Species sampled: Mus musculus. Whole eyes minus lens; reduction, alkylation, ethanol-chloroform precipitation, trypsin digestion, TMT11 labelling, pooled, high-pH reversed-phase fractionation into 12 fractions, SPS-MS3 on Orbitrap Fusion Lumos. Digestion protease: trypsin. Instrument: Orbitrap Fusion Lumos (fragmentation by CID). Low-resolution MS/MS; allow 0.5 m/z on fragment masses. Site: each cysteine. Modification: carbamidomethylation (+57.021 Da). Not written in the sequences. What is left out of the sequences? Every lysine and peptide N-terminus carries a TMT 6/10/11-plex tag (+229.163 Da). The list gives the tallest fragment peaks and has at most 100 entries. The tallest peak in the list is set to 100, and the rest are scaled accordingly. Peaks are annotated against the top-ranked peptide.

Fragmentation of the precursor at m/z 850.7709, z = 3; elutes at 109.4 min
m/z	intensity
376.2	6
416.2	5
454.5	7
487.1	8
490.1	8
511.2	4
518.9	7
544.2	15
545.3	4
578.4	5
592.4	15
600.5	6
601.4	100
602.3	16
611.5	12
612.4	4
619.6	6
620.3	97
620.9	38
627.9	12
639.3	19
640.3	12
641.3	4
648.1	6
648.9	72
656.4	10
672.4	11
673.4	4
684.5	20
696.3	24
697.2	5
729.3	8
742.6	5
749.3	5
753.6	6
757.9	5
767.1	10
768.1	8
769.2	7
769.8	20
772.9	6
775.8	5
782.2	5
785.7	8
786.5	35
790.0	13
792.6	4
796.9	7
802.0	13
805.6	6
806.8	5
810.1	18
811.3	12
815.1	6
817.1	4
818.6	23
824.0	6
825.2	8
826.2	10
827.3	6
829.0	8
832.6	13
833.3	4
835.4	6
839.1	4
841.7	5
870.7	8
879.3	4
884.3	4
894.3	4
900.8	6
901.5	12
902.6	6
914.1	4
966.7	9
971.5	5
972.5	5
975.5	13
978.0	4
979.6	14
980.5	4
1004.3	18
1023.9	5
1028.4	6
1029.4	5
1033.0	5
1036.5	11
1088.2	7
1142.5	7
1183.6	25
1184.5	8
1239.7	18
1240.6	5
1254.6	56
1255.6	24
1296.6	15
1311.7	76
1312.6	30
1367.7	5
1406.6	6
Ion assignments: y(1) = 376.2, b(2) = 416.2, b(4) = 544.2, b(4) 13C = 545.3, y(4) = 601.4, y(4) 13C = 602.3, y(11)++ = 620.3, b(12)++ = 627.9, y(12)++ = 648.9, b(13)++ = 656.4, y(13)++ = 684.5, y(5) = 729.3, y(14)++ = 757.9, y(6) = 786.5, b(16)++ = 790.0, y(17)++ = 870.7, y(7) = 901.5, y(7) 13C = 902.6, b(20)-H2O++ = 966.7, b(20)++ = 975.5, b(9) = 979.6, b(9) 13C = 980.5, y(20)++ = 1004.3, b(10) = 1036.5, b(11) = 1183.6, b(11) 13C = 1184.5, y(11) = 1239.7, y(11) 13C = 1240.6, b(12) = 1254.6, b(12) 13C = 1255.6, y(12) = 1296.6, b(13) = 1311.7, b(13) 13C = 1312.6, y(13) = 1367.7
Sequence: GEAGPP(ox)GPAGFAGPP(ox)GADGQPGAK [likely]
Measured neutral mass: 2549.291 Da